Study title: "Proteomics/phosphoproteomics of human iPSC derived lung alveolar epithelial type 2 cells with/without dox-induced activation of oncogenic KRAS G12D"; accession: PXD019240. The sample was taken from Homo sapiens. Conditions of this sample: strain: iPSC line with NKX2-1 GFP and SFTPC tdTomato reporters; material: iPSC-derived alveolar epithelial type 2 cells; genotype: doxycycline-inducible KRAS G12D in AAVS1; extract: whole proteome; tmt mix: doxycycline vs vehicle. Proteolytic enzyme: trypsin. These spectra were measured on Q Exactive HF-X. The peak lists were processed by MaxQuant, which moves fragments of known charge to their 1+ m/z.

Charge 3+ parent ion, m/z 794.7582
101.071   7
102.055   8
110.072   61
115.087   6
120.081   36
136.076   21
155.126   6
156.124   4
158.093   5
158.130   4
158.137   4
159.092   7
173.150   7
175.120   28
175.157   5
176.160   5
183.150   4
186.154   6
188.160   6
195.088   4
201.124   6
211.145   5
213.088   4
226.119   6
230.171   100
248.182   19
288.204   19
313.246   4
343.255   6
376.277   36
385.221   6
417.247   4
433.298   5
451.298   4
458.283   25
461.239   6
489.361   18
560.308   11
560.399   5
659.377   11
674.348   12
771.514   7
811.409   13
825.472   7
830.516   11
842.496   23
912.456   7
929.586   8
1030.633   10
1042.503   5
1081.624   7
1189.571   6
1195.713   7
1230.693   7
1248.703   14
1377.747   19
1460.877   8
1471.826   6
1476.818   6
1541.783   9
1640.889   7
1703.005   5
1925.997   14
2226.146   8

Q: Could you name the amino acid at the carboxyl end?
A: Arginine, symbol R.

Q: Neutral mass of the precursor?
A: Take the m/z, subtract 1.00728, multiply what remains by 3, and you get 2381.253 Da.

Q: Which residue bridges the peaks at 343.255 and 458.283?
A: The gap equals 115.028 and corresponds to aspartate (D), which has a residue mass of 115.027.

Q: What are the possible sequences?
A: [TMT6plex]-LDLRDPAALFETHGAEEIR (99%)

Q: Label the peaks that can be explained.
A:
mz,ion
175.120,y1
288.204,y2
417.247,y3
674.348,y6
811.409,y7
912.456,y8
343.255,b1
458.283,b2
842.496,b5
1081.624,b8
158.093,y1-NH3
825.472,b5-NH3
385.221,internal DLR
461.239,internal ALFE
102.055,imm(E)
110.072,imm(H)
120.081,imm(F)
230.171,intact tag

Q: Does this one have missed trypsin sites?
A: After R4; 1 in total.

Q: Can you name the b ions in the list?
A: b1, b2, b5 and b8.